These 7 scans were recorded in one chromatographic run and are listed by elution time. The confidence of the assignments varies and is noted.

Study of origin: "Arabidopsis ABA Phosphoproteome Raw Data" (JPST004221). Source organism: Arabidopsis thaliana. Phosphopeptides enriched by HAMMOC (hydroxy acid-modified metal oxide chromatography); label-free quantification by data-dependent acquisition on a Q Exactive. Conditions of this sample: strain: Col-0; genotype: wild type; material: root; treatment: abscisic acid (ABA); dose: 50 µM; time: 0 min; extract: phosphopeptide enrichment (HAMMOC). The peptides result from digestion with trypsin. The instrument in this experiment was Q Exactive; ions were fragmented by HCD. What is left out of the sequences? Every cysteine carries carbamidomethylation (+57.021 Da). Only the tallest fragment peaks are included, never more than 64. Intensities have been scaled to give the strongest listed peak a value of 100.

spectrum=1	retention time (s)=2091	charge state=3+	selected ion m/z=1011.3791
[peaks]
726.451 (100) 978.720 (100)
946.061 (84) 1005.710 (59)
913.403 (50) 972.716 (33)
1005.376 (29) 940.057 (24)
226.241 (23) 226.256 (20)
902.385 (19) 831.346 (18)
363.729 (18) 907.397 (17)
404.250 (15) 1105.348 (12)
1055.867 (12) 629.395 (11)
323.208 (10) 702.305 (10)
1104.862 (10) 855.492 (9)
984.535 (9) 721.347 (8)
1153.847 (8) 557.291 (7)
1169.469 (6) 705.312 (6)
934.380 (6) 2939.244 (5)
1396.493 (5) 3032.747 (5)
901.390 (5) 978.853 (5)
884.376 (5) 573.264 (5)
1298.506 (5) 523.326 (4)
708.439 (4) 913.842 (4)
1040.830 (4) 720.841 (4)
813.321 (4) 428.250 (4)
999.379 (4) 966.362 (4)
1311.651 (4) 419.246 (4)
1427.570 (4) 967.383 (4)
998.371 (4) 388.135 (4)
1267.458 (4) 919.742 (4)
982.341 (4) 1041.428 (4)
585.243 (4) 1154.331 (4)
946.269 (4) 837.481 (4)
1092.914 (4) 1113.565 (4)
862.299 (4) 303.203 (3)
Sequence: EASREEEAS[+79.9663]S[+79.9663]EEES[+79.9663]EEEEPPKTVGK - near certain, 98%
Formula: C112H181N30O62P3
Monoisotopic mass: 3031.1145 Da
Cleavages seen: 12 of 24
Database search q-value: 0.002
Marked peaks: y3+ (303.203), y4+ (404.250), y6+ (629.395), y7+ (726.451), y7++ (363.729), y8+ (855.492), y8++ (428.250), y9+ (984.535), y10++ (557.291), y12++ (705.312), b5+ (573.264), b6+ (702.305), b7+ (831.346), b8+ (902.385), b18++ (1153.847), y7-H2O+ (708.439), y8-H2O+ (837.481), y8-H2O++ (419.246), y12-H3PO4+ (1311.651), y13-H3PO4++ (720.841), b8-H2O+ (884.376), b11-H3PO4+ (1267.458), b12-H3PO4+ (1396.493), b18-H3PO4++ (1104.862), prec-H3PO4+++ (978.720), prec-H2O+++ (1005.376), prec-NH3+++ (1005.710), int PPK (323.208), int EEE (388.135), int PPKTV (523.326)

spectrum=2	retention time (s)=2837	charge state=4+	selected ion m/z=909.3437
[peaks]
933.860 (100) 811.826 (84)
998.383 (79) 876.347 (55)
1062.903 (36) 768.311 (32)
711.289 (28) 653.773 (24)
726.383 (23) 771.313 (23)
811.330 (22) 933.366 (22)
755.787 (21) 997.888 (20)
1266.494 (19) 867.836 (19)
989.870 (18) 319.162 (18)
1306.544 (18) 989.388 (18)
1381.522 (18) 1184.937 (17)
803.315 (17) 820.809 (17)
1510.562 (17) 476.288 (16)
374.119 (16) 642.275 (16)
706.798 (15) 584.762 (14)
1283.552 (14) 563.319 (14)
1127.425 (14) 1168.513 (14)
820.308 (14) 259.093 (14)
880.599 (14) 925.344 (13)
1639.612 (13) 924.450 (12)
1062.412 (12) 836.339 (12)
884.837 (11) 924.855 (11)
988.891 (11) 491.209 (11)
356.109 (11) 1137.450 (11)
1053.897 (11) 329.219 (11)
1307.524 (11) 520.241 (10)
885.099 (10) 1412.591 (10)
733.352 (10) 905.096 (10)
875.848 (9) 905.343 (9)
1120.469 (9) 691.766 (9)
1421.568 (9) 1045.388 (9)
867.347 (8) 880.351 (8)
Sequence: KVTFSYS[+79.9663]EDEDEEEDESNN[+0.9840]GEEEENKGDGDK - very likely, 90%
Formula: C142H209N36O74P
Monoisotopic mass: 3633.3435 Da
Cleavages seen: 19 of 30
From protein: At5g12410 (At5g12410, Q94CK1)
Location: 83-113
Marked peaks: y3+ (319.162), y5+ (491.209), y7+ (733.352), y10+ (1120.469), y12+ (1306.544), y12++ (653.773), y13+ (1421.568), y13++ (711.289), y14++ (768.311), y15++ (811.826), y16++ (876.347), y17++ (933.860), y18++ (998.383), y19++ (1062.903), y20++ (1127.425), y21++ (1184.937), b3+ (329.219), b4+ (476.288), b5+ (563.319), b6+ (726.383), b9+ (1137.450), b10+ (1266.494), b11+ (1381.522), b12+ (1510.562), b12++ (755.787), b13+ (1639.612), b13++ (820.308), y15-NH3++ (803.315), y16-H2O++ (867.347), y16-NH3++ (867.836), y17-H2O++ (924.855), y17-NH3++ (925.344), y18-NH3++ (989.870), y19-H2O++ (1053.897), b8-H3PO4+ (924.450), b9-H3PO4++ (520.241), b10-H3PO4+ (1168.513), b10-H3PO4++ (584.762), b11-H3PO4+ (1283.552), b11-H3PO4++ (642.275), b12-H3PO4+ (1412.591), b12-H3PO4++ (706.798), b13-H3PO4++ (771.313), prec-NH3++++ (905.096), int EE (259.093), int EDE-H2O (356.109), int EDE (374.119), b13++ 13C (820.809), prec-NH3++++ 13C (905.343)

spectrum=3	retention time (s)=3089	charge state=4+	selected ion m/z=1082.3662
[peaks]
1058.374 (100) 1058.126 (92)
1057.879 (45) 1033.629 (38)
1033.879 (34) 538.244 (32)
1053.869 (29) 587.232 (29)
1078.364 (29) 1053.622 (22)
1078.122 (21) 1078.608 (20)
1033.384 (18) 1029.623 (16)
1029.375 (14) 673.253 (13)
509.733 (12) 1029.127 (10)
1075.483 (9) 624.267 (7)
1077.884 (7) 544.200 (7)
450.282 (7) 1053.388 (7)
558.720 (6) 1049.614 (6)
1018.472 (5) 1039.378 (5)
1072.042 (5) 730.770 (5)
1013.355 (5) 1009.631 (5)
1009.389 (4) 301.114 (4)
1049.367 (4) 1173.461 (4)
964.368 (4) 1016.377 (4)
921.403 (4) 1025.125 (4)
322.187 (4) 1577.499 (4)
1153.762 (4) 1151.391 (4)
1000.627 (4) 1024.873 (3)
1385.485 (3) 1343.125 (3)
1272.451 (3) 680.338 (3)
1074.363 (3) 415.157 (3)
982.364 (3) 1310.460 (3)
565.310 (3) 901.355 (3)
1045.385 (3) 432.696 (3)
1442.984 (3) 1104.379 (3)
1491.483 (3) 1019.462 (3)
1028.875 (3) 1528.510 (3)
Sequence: DGQNEELDDGNHERGS[+79.9663]ES[+79.9663]GDGDDYDDGDGPGS[+79.9663]DDDKFR - likely, 75%; alternatively none of these - long shot, 25%
Marked peaks: y2+ (322.187), y3+ (450.282), y4+ (565.310), y5+ (680.338), y9++ (558.720), y10+ (1173.461), y10++ (587.232), y13++ (730.770), y18++ (1013.355), y36+++ (1385.485), b3+ (301.114), b4+ (415.157), b5+ (544.200), b8+ (901.355), b9+ (1016.377), b20++ (1151.391), b26++ (1491.483), b28++ (1577.499), y7-H3PO4++ (432.696), y8-H3PO4+ (921.403), y9-H3PO4+ (1018.472), y9-H3PO4++ (509.733), y10-H3PO4+ (1075.483), y10-H3PO4++ (538.244), y12-H3PO4++ (624.267), y18-H3PO4++ (964.368), b28-H3PO4++ (1528.510), prec-H3PO4++++ (1057.879), prec-NH3++++ (1078.122), prec-H3PO4++++ 13C (1058.126), prec-H3PO4++++ 13C2 (1058.374), prec-NH3++++ 13C (1078.364), prec-NH3++++ 13C2 (1078.608)

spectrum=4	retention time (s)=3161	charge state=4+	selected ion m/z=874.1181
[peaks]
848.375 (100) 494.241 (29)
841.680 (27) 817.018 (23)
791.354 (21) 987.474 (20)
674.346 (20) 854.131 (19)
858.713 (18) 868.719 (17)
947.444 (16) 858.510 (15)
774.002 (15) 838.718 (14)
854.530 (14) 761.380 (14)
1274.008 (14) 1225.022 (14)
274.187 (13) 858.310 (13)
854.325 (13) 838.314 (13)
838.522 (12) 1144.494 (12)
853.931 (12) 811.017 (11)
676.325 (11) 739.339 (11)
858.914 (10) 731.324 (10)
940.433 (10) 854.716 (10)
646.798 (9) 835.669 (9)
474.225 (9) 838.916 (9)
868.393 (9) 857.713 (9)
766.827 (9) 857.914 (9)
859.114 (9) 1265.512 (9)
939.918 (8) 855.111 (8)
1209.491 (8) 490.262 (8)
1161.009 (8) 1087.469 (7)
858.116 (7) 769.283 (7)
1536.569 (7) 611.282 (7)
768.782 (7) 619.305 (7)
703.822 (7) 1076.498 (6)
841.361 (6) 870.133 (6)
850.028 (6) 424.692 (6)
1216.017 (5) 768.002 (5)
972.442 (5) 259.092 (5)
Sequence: EQHEAVSQATTTEHLSEAS[+79.9663]DGEEVGN[+0.9840]GETDVR - likely, 80%; alternatively none of these - long shot, 20%
Marked peaks: y2+ (274.187), y4+ (490.262), y5+ (619.305), y6+ (676.325), y7+ (791.354), y8+ (848.375), y8++ (424.692), y9+ (947.444), y9++ (474.225), b22++ (1209.491), b23++ (1274.008), b23-H3PO4++ (1225.022)

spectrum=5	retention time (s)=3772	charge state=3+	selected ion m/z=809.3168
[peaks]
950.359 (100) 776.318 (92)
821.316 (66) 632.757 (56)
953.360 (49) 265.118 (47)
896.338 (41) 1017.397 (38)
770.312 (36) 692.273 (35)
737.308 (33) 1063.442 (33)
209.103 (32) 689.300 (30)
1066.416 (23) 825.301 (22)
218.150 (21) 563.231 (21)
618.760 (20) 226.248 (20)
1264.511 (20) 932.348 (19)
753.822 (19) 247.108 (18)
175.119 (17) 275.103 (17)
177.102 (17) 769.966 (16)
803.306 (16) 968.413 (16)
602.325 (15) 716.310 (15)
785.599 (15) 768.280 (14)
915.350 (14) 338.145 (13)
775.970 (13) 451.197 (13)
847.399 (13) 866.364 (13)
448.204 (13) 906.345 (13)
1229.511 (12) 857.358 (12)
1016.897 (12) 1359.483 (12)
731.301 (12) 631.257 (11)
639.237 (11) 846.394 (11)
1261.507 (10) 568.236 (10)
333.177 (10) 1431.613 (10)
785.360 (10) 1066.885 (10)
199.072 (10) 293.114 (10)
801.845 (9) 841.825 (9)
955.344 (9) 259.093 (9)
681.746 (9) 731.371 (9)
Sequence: AHEGEDEGAGLS[+79.9663]ELEEEDDDAK via the M+1 peak - near certain, 99%
Formula: C93H142N25O49P
Monoisotopic mass: 2423.9126 Da
Cleavages seen: 16 of 21
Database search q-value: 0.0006
Marked peaks: y2+ (218.150), y3+ (333.177), y4+ (448.204), y5+ (563.231), y6+ (692.273), y7+ (821.316), y8+ (950.359), y9+ (1063.442), y11+ (1359.483), b2+ (209.103), b3+ (338.145), b6+ (639.237), b7+ (768.280), b8+ (825.301), b9+ (896.338), b10+ (953.360), b13++ (681.746), y8-H2O+ (932.348), y11-H3PO4+ (1261.507), y11-H3PO4++ (631.257), y13-H3PO4+ (1431.613), y13-H3PO4++ (716.310), b12-H3PO4++ (568.236), b13-H3PO4+ (1264.511), b13-H3PO4++ (632.757), b14-H3PO4++ (689.300), b15-H3PO4++ (753.822), prec-H3PO4+++ (776.318), prec-NH3+++ (803.306), int EE (259.093)

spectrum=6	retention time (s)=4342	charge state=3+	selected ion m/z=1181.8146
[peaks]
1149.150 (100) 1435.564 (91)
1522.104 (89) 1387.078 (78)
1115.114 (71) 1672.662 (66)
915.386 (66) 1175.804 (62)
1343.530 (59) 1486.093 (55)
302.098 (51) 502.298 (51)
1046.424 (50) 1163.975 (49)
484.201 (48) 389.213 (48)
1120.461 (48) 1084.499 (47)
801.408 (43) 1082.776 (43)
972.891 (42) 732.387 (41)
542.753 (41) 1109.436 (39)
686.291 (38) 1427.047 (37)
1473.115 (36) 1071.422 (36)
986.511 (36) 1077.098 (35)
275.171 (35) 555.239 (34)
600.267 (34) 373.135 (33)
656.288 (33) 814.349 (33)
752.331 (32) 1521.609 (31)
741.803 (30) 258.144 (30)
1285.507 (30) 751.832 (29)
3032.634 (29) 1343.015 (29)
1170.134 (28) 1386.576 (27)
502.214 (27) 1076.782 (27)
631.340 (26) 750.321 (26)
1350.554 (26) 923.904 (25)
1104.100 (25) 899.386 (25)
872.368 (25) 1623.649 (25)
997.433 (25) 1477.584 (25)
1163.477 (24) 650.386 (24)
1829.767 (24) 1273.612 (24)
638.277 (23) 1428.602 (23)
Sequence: SLN[+0.9840]GEATGQDDESFFDSDQQGDDGKS[+79.9663]TELNQK - very likely, 90%
Formula: C140H212N39O67P
Monoisotopic mass: 3542.4118 Da
Cleavages seen: 20 of 31
Marked peaks: y2+ (275.171), y3+ (389.213), y4+ (502.298), y5+ (631.340), y6+ (732.387), y7+ (899.386), y9+ (1084.499), y9++ (542.753), y10++ (600.267), y12++ (686.291), y13++ (750.321), y14++ (814.349), y16+ (1829.767), y16++ (915.386), y17++ (972.891), y18++ (1046.424), y20++ (1163.477), y22++ (1285.507), y23++ (1343.015), y25++ (1435.564), y26++ (1486.093), y27++ (1521.609), b5+ (502.214), y2-NH3+ (258.144), y7-H3PO4+ (801.408), y13-NH3++ (741.803), y17-H3PO4++ (923.904), y18-H3PO4++ (997.433), y25-H3PO4++ (1386.576), y25-NH3++ (1427.047), y26-NH3++ (1477.584), b5-H2O+ (484.201), b6-H2O+ (555.239), b7-H2O+ (656.288), b11-H2O+ (1071.422), prec-H3PO4+++ (1149.150), prec-H2O+++ (1175.804), int N[+0.9840]GE (302.098), int N[+0.9840]GEA (373.135), y20++ 13C (1163.975), y25-H3PO4++ 13C (1387.078), y27++ 13C (1522.104)

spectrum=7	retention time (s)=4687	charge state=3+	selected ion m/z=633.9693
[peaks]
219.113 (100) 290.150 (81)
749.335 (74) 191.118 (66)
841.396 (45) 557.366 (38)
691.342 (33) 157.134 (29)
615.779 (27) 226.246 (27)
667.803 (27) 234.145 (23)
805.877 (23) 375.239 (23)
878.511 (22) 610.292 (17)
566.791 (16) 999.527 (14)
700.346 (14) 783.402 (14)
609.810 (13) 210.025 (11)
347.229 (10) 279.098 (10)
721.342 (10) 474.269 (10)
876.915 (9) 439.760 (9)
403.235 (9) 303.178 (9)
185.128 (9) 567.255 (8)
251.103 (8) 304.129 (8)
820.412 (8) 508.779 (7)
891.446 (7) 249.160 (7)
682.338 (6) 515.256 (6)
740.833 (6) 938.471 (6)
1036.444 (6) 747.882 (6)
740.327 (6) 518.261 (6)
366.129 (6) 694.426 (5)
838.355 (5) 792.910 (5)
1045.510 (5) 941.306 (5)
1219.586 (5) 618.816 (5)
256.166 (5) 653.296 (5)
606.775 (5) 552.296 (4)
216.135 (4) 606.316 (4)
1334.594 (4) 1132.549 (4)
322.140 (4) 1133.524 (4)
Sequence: FAAIYDSSS[+79.9663]PSHPLLSK - near certain, 98%
Formula: C83H127N20O29P
Monoisotopic mass: 1898.8815 Da
Cleavages seen: 13 of 16
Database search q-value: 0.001
Marked peaks: y2+ (234.145), y3+ (347.229), y5+ (557.366), y6+ (694.426), y8+ (878.511), y8++ (439.760), y9+ (1045.510), y10+ (1132.549), y11++ (610.292), y12+ (1334.594), y12++ (667.803), y13++ (749.335), y14++ (805.877), y15++ (841.396), y16++ (876.915), b2+ (219.113), b3+ (290.150), b4+ (403.235), y2-H2O+ (216.135), y9-H3PO4++ (474.269), y12-H3PO4++ (618.816), y13-H3PO4++ (700.346), y13-H2O++ (740.327), a2+ (191.118), a4+ (375.239), int AI-CO (157.134), int AI (185.128), int YD-CO (251.103), int AAI (256.166), int YD (279.098), int YDS (366.129), y13-H2O++ 13C (740.833)